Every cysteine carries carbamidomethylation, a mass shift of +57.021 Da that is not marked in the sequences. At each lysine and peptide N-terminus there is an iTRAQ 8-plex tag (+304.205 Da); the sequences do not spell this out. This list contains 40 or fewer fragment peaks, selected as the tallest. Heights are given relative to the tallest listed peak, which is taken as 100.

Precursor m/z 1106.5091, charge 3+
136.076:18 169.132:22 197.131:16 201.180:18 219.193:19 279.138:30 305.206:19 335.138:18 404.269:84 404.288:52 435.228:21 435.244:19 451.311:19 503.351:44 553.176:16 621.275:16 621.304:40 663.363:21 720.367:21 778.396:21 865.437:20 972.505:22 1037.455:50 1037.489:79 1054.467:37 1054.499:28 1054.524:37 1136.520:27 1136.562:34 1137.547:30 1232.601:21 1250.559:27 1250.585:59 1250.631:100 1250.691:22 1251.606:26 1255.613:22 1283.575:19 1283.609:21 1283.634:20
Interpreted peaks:
136.076: imm. Y
197.131: internal PV
279.138: y2
335.138: internal GNY
404.288: b1
435.228: y3
503.351: b2
553.176: internal CNYD
621.304: y5
720.367: y6
778.396: b4
865.437: b5
1037.455: y9-NH3
1037.489: b7
1054.499: y9
1136.520: y10-NH3
1136.562: b8
1232.601: y11-H2O
1250.631: y11
1283.634: b9
Sequence: VVCDSGDVFMTCNYDPVGNYVGERPY (0.99)
Mods: only the fixed ones | Elemental formula: C137[13C]7H213N36[15N]O47S3 | Error: +8.2 ppm | Matched intensity: 55% | Cleavages seen: 13 of 25 | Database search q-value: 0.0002 | Order not shown by the fragments: C3-D4, G6-D7, M10-D15, P16-V17, G18-Y20, G22-E23, P25-Y26

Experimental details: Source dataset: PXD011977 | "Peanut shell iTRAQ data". The sample was obtained from Arachis hypogaea. Conditions of this sample: run type: fraction series; material: shell; extract: high-pH reversed-phase peptide fraction; itraq channels: mixed treatment conditions. Proteins were subjected to digestion with trypsin. The mass spectrometer used for acquisition was TripleTOF 5600.